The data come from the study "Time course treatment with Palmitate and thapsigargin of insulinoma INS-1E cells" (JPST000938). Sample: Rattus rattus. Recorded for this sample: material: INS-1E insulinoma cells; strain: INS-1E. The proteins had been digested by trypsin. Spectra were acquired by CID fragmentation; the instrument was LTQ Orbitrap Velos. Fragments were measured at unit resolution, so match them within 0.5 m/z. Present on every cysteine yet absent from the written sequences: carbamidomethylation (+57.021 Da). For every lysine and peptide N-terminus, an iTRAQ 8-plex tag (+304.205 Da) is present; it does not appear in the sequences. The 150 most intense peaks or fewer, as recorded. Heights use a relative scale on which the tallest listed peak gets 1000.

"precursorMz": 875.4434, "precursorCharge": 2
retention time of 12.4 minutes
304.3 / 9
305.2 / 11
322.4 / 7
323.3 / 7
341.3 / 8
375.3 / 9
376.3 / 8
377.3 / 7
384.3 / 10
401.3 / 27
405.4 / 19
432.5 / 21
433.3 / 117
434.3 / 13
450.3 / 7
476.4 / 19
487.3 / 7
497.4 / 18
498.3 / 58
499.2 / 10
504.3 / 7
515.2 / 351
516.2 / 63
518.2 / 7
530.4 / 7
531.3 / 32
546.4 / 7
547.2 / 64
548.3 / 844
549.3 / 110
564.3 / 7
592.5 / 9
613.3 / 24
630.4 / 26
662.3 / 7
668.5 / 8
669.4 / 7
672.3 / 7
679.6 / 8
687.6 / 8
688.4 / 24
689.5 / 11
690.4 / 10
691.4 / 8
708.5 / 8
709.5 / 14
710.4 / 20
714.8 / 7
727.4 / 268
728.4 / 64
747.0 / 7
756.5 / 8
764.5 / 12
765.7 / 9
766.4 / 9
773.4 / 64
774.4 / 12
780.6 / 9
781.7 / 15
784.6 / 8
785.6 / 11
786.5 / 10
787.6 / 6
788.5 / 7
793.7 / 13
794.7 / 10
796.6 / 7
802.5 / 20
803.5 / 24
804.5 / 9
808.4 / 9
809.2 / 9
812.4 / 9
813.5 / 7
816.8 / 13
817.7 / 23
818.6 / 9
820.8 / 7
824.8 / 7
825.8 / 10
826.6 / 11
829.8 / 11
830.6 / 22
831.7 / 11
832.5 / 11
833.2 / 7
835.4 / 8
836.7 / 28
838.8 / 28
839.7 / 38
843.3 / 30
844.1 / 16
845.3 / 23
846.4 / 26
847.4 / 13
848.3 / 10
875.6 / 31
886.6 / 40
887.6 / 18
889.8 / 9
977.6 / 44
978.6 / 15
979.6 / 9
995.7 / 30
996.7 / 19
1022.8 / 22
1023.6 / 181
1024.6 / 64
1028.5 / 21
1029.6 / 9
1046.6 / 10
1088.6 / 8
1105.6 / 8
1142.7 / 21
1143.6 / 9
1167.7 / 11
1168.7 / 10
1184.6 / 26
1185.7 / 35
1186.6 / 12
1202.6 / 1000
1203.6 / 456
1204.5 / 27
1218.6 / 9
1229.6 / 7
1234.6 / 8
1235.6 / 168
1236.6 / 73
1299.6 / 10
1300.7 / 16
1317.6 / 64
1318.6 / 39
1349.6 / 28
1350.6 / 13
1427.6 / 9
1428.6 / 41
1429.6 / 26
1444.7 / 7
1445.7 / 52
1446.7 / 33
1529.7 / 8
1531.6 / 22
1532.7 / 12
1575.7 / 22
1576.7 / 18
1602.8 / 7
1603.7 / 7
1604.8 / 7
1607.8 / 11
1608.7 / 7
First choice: QDPQLHPDNPER (99%)
Modifications: only the fixed ones; Chemical formula: C67[13C]7H116N23[15N]O25; Monoisotopic mass: 1748.8749 Da; Error: -1.5 ppm; Explained intensity: 74%; Bonds covered: 9 of 11; Neutral mass: 1748.872 Da; Order taken from the database: P3-Q4, P10-E11
Ions assigned: y(3) 401.3 | b(1) 433.3 | b(1) iso1 434.3 | y(4)-NH3 498.3 | y(4)-NH3 iso1 499.2 | y(4) 515.2 | y(4) iso1 516.2 | b(2)-NH3 531.3 | b(2) 548.3 | b(2) iso1 549.3 | y(5)-NH3 613.3 | y(5) 630.4 | y(6) 727.4 | y(6) iso1 728.4 | b(4) 773.4 | b(4) iso1 774.4 | y(7)-H2O 846.4 | b(5) 886.6 | b(5) iso1 887.6 | y(8) 977.6 | y(8) iso1 978.6 | b(6) 1023.6 | b(6) iso1 1024.6 | y(10)-H2O 1184.6 | y(10)-NH3 1185.7 | y(10)-NH3 iso1 1186.6 | y(10) 1202.6 | y(10) iso1 1203.6 | b(8) 1235.6 | b(8) iso1 1236.6 | y(11) 1317.6 | y(11) iso1 1318.6 | b(9) 1349.6 | b(9) iso1 1350.6 | b(11) 1575.7 | b(11) iso1 1576.7